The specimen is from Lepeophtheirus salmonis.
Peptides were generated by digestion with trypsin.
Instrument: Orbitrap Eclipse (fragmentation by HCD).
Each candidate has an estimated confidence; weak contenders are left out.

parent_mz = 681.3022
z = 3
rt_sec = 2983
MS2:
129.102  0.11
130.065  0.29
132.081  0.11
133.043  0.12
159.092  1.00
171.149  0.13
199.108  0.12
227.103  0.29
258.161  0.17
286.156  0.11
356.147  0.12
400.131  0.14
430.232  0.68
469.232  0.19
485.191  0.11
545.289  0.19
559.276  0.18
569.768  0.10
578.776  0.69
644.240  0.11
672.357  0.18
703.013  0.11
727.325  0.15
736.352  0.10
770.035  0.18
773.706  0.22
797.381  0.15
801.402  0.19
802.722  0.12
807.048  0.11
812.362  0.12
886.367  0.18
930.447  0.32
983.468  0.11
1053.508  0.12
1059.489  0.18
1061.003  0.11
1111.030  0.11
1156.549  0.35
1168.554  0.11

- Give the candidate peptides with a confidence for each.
  EQC[Carbamidomethyl]PELEPEEELEPGEK
Posterior probability: 0.99

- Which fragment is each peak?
  578.776 y10^2 | 430.232 y4 | 1156.549 y10 | 930.447 y8 | 227.103 int PE | 801.402 y7 | 469.232 int PELE | 1059.489 y9 | 886.367 b7 | 559.276 y5 | 672.357 y6 | 400.131 b3-18 | 133.043 C(cam) immonium | 356.147 int EPE | 199.108 int PE-28 | 129.102 y1-18 | 485.191 int EPEE | 644.240 b5 | 569.768 y10-18^2

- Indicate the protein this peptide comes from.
  (salmon louse) hypothetical protein (LSAA_262, A0A817FCE1), residues 3315 to 3331 (other genes whose proteins hold it: 1).

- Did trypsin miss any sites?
  No missed cleavages.

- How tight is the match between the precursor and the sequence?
  The theoretical value, m/z 681.3017, yields a relative error of +0.7 ppm.

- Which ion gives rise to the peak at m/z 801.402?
  The ion y7 gives the peak at m/z 801.402; it corresponds to the last 7 residues (ELEPGEK), charge 1+.